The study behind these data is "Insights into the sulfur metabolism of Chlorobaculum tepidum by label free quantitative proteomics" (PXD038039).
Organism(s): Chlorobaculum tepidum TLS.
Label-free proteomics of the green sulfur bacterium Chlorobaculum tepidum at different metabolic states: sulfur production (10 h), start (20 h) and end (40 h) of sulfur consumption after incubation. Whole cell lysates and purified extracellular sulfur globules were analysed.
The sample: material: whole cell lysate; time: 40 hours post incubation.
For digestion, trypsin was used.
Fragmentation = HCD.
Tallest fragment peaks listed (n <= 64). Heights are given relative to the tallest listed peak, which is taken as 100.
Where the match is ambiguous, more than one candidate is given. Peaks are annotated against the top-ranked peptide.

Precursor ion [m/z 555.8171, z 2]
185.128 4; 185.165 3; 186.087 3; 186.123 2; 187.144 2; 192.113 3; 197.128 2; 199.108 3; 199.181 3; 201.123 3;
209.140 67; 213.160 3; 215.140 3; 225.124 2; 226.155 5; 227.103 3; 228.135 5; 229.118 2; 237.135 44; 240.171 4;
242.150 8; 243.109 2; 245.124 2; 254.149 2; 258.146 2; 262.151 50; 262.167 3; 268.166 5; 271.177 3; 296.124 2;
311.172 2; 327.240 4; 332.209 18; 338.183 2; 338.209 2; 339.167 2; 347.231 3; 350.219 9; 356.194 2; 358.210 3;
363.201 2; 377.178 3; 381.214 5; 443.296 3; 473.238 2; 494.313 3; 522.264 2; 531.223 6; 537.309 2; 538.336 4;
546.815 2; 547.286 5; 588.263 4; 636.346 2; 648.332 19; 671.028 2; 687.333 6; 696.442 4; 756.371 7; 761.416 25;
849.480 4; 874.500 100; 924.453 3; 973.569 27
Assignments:
- 262.151: y2 +SR
- 377.178: y3 +D
- 547.286: y5 +GI
- 648.332: y6 +T
- 761.416: y7 +L
- 381.214: y7 2+
- 874.500: y8 +L
- 973.569: y9 +V
- 237.135: b2 +HV
- 350.219: b3 +L
- 849.480: b8
- 245.124: y2-NH3
- 473.238: y4-NH3
- 332.209: b3-H2O
- 209.140: a2
- 546.815: prec-H2O 2+
- 185.165: int. VL-CO
- 187.144: int. LT-CO
- 197.128: int. LT-H2O
- 201.123: int. ID-CO
- 213.160: int. VL
- 215.140: int. LT
- 229.118: int. ID
Call: HVLLTGIDSR 99%
Elemental formula: C48H83N15O15
Monoisotopic mass: 1109.6193 Da
Precursor error: +0.3 ppm
Backbone bonds with an ion: 7 of 9
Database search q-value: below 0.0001
Protein match: DUF218 domain-containing protein (CT1146, Q8KDA8)
Protein positions: 68-77
Organism: Chlorobaculum tepidum
Neutral mass: 1109.620 Da